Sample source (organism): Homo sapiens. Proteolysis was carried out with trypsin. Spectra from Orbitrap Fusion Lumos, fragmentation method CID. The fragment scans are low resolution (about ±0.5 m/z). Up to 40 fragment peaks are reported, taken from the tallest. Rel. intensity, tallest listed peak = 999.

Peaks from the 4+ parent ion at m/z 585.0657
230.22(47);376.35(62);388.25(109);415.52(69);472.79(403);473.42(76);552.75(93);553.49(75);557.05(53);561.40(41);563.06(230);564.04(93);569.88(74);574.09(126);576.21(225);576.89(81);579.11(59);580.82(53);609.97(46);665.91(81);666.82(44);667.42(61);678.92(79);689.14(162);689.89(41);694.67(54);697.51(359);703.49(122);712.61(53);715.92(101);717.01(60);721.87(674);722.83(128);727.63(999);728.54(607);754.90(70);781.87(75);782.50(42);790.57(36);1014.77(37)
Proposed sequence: (+229.16)-LK(+229.16)EDC(+57.02)NNTENK(+229.16)ER
Chance of being right: 0.99
Other candidates: -
Molecular formula: C88[13C]12H168N25[15N]3O33S
Cleavages seen: 7 of 12
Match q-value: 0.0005
Protein: SH3 domain-binding protein 4 (SH3BP4, Q9P0V3)
Protein positions: 805-817
Observed mass: 2336.234 Da
Stretches of unproven order: K2-E3, N7-E9, N10-E12
Interpreted peaks:
230.22(47) "unknown";376.35(62) "unknown";388.25(109) "y4 2+";415.52(69) "b3 2+";472.79(403) "b4 2+";473.42(76) "unknown";552.75(93) "b5 2+";553.49(75) "unknown";557.05(53) "unknown";561.40(41) "unknown";563.06(230) "unknown";564.04(93) "unknown";569.88(74) "unknown";574.09(126) "unknown";576.21(225) "unknown";576.89(81) "unknown";579.11(59) "unknown";580.82(53) "precursor-H2O 4+";609.97(46) "b6 2+";665.91(81) "y12 3+";666.82(44) "unknown";667.42(61) "unknown";678.92(79) "unknown";689.14(162) "unknown";689.89(41) "unknown";694.67(54) "unknown";697.51(359) "y9 2+";703.49(122) "unknown";712.61(53) "unknown";715.92(101) "b12-H2O 3+";717.01(60) "unknown";721.87(674) "b12 3+";722.83(128) "unknown";727.63(999) "unknown";728.54(607) "unknown";754.90(70) "y10 2+";781.87(75) "b9 2+";782.50(42) "unknown";790.57(36) "unknown";1014.77(37) "unknown"